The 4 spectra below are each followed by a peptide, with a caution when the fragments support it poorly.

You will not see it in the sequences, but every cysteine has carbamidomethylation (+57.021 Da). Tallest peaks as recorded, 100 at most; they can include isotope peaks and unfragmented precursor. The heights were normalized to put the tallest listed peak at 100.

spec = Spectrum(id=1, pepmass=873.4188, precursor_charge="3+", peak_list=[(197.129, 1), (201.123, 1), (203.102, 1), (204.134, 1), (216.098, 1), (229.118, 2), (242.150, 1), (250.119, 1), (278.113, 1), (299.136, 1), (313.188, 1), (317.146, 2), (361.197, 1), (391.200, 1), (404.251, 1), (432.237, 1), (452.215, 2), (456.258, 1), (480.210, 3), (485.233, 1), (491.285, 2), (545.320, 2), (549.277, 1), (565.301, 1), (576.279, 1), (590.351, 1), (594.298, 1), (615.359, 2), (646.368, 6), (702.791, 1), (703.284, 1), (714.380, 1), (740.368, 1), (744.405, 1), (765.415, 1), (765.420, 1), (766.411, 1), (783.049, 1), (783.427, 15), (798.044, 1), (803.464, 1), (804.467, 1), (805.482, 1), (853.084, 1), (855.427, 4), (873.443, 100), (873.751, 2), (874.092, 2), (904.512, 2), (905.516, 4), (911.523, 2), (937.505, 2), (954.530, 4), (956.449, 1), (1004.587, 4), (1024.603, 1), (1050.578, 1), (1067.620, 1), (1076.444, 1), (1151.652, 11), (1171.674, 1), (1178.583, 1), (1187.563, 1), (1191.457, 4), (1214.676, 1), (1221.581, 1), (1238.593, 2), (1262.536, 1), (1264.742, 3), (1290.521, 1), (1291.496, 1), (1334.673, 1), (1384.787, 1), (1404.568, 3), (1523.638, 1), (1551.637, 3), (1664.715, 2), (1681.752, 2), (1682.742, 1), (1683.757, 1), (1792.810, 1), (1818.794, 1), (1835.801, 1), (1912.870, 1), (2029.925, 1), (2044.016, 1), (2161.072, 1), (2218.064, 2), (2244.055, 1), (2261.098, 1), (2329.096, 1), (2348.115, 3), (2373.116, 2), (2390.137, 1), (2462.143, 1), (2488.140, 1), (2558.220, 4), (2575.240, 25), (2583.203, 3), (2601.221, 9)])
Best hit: LDEGCTERDDVNFLK[Carbamyl]HTLAWR
Conf.: 90%
Modifications: carbamylation on K15; Precursor error: +0.1 ppm; Intensity explained: 22%; Measured neutral mass: 2617.235 Da; Order not shown by the fragments: L1-D2, G4-C5, T6-D9, W20-R21
Matched peaks:
- 201.123: a2
- 229.118: b2
- 361.197: y2
- 432.237: y3
- 545.320: y4
- 646.368: y5
- 702.791: b12 2+
- 765.415: y6-H2O
- 766.411: y6-H2O isotope
- 783.427: y6
- 937.505: y7-NH3
- 954.530: y7
- 1050.578: y8-NH3
- 1067.620: y8
- 1076.444: b9
- 1191.457: b10
- 1214.676: y9
- 1262.536: a11
- 1290.521: b11
- 1404.568: b12
- 1523.638: a13
- 1551.637: b13
- 1664.715: b14
- 1818.794: b15-NH3
- 1835.801: b15
- 2044.016: y16
- 2244.055: y18-NH3
- 2261.098: y18
- 2373.116: y19-NH3
- 2390.137: y19
- 2488.140: y20-NH3

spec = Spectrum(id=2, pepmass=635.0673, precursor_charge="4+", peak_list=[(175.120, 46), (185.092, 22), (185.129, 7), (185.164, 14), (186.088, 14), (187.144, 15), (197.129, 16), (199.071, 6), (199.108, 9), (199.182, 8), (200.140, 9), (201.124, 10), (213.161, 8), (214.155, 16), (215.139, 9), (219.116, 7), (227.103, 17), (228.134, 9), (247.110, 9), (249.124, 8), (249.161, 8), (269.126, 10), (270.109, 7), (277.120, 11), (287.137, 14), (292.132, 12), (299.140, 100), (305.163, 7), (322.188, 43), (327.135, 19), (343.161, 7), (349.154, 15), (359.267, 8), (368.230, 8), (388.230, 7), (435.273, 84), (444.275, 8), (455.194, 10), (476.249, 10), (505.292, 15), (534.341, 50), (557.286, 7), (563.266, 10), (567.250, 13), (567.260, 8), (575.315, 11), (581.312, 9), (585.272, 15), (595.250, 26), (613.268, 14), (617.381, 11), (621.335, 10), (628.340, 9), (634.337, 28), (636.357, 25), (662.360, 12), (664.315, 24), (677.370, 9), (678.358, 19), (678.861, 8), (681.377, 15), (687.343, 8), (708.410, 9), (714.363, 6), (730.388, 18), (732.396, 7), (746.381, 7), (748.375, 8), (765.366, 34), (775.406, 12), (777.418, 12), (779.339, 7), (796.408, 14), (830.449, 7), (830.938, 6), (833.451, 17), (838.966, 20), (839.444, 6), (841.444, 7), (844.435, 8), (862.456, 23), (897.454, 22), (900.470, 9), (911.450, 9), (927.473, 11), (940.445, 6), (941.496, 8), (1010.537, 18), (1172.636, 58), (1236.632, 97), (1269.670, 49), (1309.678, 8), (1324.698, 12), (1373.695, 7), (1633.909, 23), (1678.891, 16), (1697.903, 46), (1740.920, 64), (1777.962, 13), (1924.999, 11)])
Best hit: YYQGTPSPVK[Carbamyl]HPELTDM[Oxidation]VIFR
Conf.: 85%
Could also be: anything else, 15%
Modifications: carbamylation on K10 and oxidation on M17; Precursor error: -0.8 ppm; Intensity explained: 58%; Measured neutral mass: 2536.240 Da; Order not shown by the fragments: G4-T5, P6-S7, P8-K10, P12-E13
Matched peaks:
- 175.120: y1
- 185.092: internal-PS
- 185.164: internal-VI-CO
- 186.088: internal-QG
- 187.144: internal-LT-CO
- 197.129: internal-PV
- 199.108: internal-TP
- 213.161: internal-VI
- 215.139: internal-LT
- 219.116: internal-M[Oxidation]V-CO
- 227.103: internal-PE
- 247.110: internal-M[Oxidation]V
- 269.126: internal-QGT-H2O
- 287.137: internal-QGT
- 292.132: internal-YQ
- 299.140: a2
- 305.163: y2-NH3
- 322.188: y2
- 327.135: b2
- 343.161: internal-GTPS
- 349.154: internal-YQG
- 368.230: internal-PVK[Carbamyl]
- 435.273: y3
- 455.194: b3
- 505.292: internal-PVK[Carbamyl]H
- 534.341: y4
- 585.272: a5
- 595.250: b5-H2O
- 613.268: b5
- 617.381: y5-CH4SO
- 681.377: y5
- 779.339: b7-H2O
- 796.408: y6
- 833.451: y7-CH4SO
- 862.456: y14-NH3 2+
- 897.454: y7
- 1010.537: y8
- 1172.636: y10-CH4SO
- 1236.632: y10
- 1373.695: y11
- 1740.920: y14
- 1924.999: y16

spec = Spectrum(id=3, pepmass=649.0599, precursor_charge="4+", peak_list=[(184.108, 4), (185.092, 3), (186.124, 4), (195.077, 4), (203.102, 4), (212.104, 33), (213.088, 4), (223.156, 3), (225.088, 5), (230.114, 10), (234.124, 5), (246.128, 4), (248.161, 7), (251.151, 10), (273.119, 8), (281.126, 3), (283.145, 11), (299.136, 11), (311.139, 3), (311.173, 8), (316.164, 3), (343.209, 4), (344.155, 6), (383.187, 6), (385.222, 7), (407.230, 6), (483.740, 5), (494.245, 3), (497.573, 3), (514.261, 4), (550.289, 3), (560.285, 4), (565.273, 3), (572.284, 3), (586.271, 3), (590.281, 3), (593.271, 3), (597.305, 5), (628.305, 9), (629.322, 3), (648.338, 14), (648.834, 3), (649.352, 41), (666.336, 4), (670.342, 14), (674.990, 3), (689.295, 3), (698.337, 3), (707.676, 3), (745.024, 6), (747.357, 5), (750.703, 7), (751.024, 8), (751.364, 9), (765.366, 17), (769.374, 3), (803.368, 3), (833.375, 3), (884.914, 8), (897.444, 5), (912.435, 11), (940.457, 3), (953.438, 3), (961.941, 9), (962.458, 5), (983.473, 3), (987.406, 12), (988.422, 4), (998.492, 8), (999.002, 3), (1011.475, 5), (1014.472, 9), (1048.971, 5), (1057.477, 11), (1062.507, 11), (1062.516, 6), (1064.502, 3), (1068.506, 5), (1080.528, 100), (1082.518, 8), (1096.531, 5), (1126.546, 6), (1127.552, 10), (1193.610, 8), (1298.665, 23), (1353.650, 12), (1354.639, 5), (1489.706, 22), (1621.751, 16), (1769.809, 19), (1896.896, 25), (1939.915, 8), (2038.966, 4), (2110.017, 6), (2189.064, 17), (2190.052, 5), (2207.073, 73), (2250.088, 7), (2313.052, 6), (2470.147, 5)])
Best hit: ATGNPNVK[Carbamyl]FMHCLPAFHNEHTK
Conf.: 80%
Could also be: anything else, 20%
Measured neutral mass: 2592.210 Da
Matched peaks:
- 184.108: y3-H2O 2+
- 212.104: b3-H2O
- 230.114: b3
- 248.161: y2
- 273.119: internal-TGN
- 311.173: internal-PNV
- 316.164: a4
- 344.155: b4
- 383.187: y6 2+
- 385.222: y3
- 497.573: y12 3+
- 514.261: y4
- 590.281: y14 3+
- 597.305: y10 2+
- 628.305: y5
- 747.357: y6-H2O
- 750.703: y18 3+
- 765.366: y6
- 884.914: y14 2+
- 912.435: y7
- 961.941: y15-NH3 2+
- 983.473: y8
- 1011.475: y16-NH3 2+
- 1062.507: y9-H2O
- 1068.506: y17-NH3 2+
- 1080.528: y9
- 1193.610: y10
- 1353.650: y11
- 1621.751: y13
- 1939.915: y15
- 2038.966: y16
- 2250.088: y18

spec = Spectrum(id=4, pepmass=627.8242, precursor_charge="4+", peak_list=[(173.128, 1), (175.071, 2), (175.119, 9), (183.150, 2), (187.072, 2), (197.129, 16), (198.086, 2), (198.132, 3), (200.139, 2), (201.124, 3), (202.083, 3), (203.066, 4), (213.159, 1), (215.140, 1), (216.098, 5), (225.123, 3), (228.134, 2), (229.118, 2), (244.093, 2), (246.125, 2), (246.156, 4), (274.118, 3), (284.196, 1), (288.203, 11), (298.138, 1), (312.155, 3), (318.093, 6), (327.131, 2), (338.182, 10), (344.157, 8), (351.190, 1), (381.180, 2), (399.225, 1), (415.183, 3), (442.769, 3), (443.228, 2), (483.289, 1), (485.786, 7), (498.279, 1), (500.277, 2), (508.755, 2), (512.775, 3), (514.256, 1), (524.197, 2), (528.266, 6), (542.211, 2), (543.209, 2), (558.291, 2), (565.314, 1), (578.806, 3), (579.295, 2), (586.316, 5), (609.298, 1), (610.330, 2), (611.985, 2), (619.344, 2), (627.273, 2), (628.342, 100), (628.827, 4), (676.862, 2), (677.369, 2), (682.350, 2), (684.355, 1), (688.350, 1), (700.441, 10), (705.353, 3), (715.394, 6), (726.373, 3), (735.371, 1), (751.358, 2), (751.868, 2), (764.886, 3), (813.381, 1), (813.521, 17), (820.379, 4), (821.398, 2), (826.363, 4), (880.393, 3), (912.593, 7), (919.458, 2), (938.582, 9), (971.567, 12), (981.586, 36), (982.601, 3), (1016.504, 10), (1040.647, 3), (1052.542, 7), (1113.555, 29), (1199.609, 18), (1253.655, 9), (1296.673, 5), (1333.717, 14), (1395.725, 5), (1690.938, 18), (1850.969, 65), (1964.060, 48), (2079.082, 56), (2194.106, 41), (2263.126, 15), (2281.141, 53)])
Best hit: GHRPGVK[Carbamyl]GGYFPVPPVDSSQDIR
Conf.: 85%
Could also be: anything else, 15%
Modifications: carbamylation on K7; Precursor error: +0.3 ppm; Intensity explained: 14%; Measured neutral mass: 2507.268 Da; Order not shown by the fragments: G1-R3, P4-Y10, S18-D21
Matched peaks:
- 175.119: y1
- 288.203: y2
- 351.190: b3
- 508.755: y9 2+
- 586.316: b6-H2O
- 705.353: y6
- 820.379: y7
- 919.458: y8
- 1016.504: y9
- 1052.542: b10
- 1113.555: y10
- 1199.609: b11
- 1296.673: b12
- 1395.725: b13

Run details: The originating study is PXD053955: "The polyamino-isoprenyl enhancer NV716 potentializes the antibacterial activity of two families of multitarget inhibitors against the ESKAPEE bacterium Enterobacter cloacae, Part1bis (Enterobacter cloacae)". Biological source: Enterobacter cloacae. Protein cleavage by trypsin. These spectra were measured on Q Exactive Plus. Processing: isotope clusters collapsed and converted to charge 1; other peaks left as measured.